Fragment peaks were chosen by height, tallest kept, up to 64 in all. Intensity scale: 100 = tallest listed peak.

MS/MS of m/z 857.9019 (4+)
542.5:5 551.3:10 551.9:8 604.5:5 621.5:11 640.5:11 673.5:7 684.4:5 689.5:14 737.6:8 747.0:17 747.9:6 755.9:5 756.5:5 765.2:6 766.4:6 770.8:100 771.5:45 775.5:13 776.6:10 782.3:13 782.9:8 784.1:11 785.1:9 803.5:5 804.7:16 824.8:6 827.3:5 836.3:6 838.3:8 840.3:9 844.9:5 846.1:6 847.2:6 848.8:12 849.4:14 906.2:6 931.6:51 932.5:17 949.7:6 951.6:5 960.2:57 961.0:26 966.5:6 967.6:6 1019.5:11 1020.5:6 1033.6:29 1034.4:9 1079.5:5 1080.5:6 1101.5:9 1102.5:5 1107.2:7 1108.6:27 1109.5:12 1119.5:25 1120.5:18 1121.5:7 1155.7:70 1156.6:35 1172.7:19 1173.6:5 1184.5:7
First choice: FLHDEFQTTPFFGPNSPGIGDTDDKYMPVR (good)
Calculated monoisotopic mass: 3427.5819 Da; Precursor mass error: -1.0 ppm; Matched intensity: 47%; Cleavages seen: 6 of 29; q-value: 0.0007; Neutral mass: 3427.578 Da; Order taken from the database: F1-T8, P14-R30
Peak annotations: 931.6 [y17²⁺] | 621.5 [y17³⁺] | 960.2 [y18²⁺] | 640.5 [y18³⁺] | 1033.6 [y19²⁺] | 689.5 [y19³⁺] | 1107.2 [y20²⁺] | 1155.7 [y21²⁺] | 770.8 [y21³⁺] | 804.7 [y22³⁺] | 1119.5 [b9] | 1101.5 [b9-H2O] | 551.3 [y15³⁺ or b9-H2O²⁺] | 775.5 [y6-H2O or b13-H2O²⁺] | 1120.5 [b9+i]

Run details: The specimen is from Magallana gigas. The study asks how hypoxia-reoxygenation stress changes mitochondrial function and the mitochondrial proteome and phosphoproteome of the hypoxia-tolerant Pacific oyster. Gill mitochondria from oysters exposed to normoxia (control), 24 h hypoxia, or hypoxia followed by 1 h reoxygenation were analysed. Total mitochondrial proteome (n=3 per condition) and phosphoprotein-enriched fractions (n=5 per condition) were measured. Protein cleavage by trypsin. Fragment m/z values are accurate only to about 0.5.